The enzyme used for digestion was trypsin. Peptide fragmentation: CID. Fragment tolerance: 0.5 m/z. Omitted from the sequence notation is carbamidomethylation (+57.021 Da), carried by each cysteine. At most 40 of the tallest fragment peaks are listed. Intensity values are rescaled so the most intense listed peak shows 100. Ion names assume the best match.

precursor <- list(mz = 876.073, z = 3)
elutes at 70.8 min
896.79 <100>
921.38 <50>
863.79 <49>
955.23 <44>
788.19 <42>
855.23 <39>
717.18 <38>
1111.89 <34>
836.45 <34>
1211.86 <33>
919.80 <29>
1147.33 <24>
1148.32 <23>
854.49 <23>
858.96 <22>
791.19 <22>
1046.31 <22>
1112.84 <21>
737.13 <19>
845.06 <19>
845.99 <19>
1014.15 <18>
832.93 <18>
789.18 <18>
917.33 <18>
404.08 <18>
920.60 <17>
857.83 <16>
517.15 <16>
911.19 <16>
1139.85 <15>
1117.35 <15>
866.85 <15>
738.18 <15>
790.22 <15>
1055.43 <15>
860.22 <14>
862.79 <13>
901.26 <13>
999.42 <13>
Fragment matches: 404.08 = y4+, 517.15 = y5+, 717.18 = y7+, 788.19 = y8+, 789.18 = y8+ isotope, 854.49 = b15-H2O++, 863.79 = b15++, 919.80 = b16++, 955.23 = b17++, 1055.43 = b19++, 1111.89 = b20++, 1147.33 = b21++, 1211.86 = b22++
Assignment: DTLMM(ox)GADHYQTESEIASLLAEGK, possible; or DTLM(ox)MGADHYQTESEIASLLAEGK, possible
The peaks do not settle the modification site.
Neutral mass: 2625.197 Da